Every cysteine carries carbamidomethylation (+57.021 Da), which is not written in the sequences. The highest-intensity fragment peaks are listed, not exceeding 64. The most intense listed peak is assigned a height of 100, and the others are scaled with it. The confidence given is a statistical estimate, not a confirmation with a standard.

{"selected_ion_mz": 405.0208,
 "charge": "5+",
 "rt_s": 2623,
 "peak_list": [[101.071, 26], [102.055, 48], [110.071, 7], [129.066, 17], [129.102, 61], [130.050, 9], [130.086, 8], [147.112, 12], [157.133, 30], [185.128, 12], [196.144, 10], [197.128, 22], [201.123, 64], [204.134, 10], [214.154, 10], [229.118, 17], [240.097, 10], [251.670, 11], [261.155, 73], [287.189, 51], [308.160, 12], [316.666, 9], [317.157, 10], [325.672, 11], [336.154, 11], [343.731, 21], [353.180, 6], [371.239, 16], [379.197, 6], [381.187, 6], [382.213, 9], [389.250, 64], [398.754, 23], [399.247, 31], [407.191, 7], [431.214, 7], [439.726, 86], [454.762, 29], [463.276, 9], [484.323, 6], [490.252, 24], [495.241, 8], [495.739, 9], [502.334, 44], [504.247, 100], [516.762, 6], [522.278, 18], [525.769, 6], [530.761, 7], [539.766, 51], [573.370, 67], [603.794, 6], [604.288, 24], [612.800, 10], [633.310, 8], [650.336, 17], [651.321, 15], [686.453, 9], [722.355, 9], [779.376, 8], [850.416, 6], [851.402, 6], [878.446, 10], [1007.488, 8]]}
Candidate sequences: {"DLQHRLDEAEQLALKGGK": 0.50, "DLQHRLDEAEQIALKGGK": 0.50}
Neutral mass: 2020.068 Da
Peak identities, taking the likeliest candidate: 101.071: imm. Q, 102.055: imm. E, 110.071: imm. H, 129.102: y1-H2O, 130.086: y1-NH3, 147.112: y1, 157.133: internal LA-CO, 185.128: internal LA, 201.123: a2, 204.134: y2, 229.118: b2, 251.670: y5 2+, 261.155: y3, 287.189: y6 2+, 316.666: b5-H2O 2+, 317.157: b5-NH3 2+, 325.672: b5 2+, 343.731: y7 2+, 371.239: y4-H2O, 382.213: b6 2+, 389.250: y4, 399.247: y8-NH3 2+, 431.214: b7-NH3 2+, 439.726: b7 2+, 463.276: y9-H2O 2+, 495.241: b8-H2O 2+, 495.739: b8-NH3 2+, 502.334: y5, 504.247: b8 2+, 522.278: internal HRLD, 530.761: b9-H2O 2+, 539.766: b9 2+, 573.370: y6, 604.288: b10 2+, 633.310: b5-NH3, 650.336: b5, 686.453: y7, 878.446: b7, 1007.488: b8

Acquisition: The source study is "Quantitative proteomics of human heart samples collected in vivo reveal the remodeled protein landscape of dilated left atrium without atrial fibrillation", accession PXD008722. Origin (species): Homo sapiens. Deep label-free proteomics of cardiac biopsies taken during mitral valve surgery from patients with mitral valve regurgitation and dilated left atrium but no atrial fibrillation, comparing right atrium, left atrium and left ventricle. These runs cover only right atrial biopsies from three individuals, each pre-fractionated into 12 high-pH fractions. Conditions of this sample: material: right atrium biopsy; clinical group: mitral valve regurgitation; fraction: 11. The protease here was trypsin. The mass spectrometer used was Q Exactive, with HCD as the fragmentation method.